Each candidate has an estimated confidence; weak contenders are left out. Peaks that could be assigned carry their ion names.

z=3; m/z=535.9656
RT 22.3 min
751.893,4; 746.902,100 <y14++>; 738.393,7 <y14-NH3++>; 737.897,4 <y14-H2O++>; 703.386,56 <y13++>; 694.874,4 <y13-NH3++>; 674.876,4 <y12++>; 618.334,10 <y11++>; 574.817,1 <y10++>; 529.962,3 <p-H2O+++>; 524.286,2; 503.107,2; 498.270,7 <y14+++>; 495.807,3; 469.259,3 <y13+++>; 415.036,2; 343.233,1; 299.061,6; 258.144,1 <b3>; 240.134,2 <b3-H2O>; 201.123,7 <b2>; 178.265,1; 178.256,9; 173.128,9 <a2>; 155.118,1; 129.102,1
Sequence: LSGLSFKRNRKEGGG
Assignment confidence: strong
Precursor mass error: +0.2 ppm
Backbone bonds with an ion: 5 of 14
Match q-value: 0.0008
Protein's organism: Homo sapiens
Residues the ladder does not order: F6-G15

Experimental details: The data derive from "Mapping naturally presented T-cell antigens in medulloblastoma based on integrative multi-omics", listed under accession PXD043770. The sample under study is from Homo sapiens. Conditions of this sample: material: brain tumor tissue; clinical group: medulloblastoma; extract: HLA class II immunoprecipitation (Tü39 and L243). Which protease was used? None; the peptides were measured undigested. The measurements used Orbitrap Fusion Lumos as the mass spectrometer and HCD for fragmentation.